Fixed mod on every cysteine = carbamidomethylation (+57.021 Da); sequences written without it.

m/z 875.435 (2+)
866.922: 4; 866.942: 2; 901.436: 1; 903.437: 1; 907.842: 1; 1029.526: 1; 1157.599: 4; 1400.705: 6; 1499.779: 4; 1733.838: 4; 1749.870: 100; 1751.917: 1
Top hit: SYVGWQKNNPSNSIR, probability 90%
Mods: none
Molecular formula: C76H116N24O24
Monoisotopic mass: 1748.8594 Da
Share of listed intensity explained: 93%
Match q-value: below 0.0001
Precursor neutral mass: 1748.855 Da
Matched peaks:
866.922: prec-NH3^2
901.436: y8
1029.526: y9
1157.599: y10
1400.705: y12
1499.779: y13
1749.870: prec

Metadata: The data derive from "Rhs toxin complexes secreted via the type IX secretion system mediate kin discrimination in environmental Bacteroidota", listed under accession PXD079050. Derived from Chryseobacterium nematophagum. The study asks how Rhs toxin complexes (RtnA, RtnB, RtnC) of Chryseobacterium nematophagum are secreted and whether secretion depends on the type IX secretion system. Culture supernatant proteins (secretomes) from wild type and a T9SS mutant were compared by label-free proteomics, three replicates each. The proteins underwent trypsin digestion. Instrument: timsTOF HT.